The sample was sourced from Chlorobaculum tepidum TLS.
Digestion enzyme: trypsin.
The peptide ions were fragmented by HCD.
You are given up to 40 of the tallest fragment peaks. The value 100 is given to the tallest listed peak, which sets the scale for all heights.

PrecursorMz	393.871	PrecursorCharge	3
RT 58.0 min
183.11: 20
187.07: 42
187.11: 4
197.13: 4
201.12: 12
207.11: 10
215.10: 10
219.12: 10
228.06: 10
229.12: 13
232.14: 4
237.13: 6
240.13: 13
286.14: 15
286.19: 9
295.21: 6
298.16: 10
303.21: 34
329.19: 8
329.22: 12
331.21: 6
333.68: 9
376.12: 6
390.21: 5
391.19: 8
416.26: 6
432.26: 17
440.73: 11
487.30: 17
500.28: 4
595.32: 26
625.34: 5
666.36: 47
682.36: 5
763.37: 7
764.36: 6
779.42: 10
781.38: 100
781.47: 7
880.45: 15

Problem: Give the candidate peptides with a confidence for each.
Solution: LDAVDAYEKR
Estimated probability: 99%

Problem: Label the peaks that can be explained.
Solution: 187.07 -> DA internal, 187.11 -> VD-CO internal, 201.12 -> a2, 215.10 -> VD internal, 229.12 -> b2, 286.14 -> DAV internal, 286.19 -> y2-NH3, 298.16 -> y4^2, 303.21 -> y2, 333.68 -> y5^2, 391.19 -> y6^2, 432.26 -> y3, 440.73 -> y7^2, 595.32 -> y4, 666.36 -> y5, 763.37 -> y6-H2O, 764.36 -> y6-NH3, 781.38 -> y6, 880.45 -> y7

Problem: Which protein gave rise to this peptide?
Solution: Type III restriction system endonuclease (res, Q8KDY3), residues 261 to 270.